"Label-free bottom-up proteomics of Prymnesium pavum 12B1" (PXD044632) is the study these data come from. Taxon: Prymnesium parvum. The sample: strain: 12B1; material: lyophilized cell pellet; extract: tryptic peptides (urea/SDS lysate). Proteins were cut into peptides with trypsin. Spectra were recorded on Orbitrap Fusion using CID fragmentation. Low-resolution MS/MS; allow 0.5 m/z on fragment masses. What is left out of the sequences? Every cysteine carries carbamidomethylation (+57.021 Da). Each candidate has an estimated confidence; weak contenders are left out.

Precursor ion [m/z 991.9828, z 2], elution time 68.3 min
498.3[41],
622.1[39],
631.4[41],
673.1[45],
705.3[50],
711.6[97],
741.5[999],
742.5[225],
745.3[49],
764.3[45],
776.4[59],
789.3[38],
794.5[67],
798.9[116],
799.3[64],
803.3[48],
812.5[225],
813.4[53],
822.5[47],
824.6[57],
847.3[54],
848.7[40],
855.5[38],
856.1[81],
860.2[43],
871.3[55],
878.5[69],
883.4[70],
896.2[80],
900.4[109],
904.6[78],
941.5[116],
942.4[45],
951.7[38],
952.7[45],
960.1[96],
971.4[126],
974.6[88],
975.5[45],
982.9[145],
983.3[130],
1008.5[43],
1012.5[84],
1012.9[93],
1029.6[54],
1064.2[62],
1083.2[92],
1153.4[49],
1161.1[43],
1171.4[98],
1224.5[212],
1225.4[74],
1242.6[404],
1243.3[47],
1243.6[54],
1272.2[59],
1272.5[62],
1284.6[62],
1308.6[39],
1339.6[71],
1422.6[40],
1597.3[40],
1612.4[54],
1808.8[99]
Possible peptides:
  SVAEPSEEAAAEAPPSLTAR (fairly confident)
PTMs: none
Molecular formula: C83H135N23O33
Calculated mass: 1981.9593 Da
Bond coverage: 8 of 19
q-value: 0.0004
Protein's organism: Prymnesium parvum
Measured neutral mass: 1981.951 Da
Residues whose order the peaks leave open: S1-E4, P5-A9, P15-A19
Explained peaks: y7 = 741.5, y7 isotope = 742.5, y8-H2O = 794.5, y16++ = 798.9, y8 = 812.5, y8 isotope = 813.4, b9 = 900.4, y9 = 941.5, y9 isotope = 942.4, b10 = 971.4, parent-H2O++ = 982.9, y10 = 1012.5, b12-H2O = 1153.4, b12 = 1171.4, b13-H2O = 1224.5, b13-H2O isotope = 1225.4, b13 = 1242.6, b14 = 1339.6, b19 = 1808.8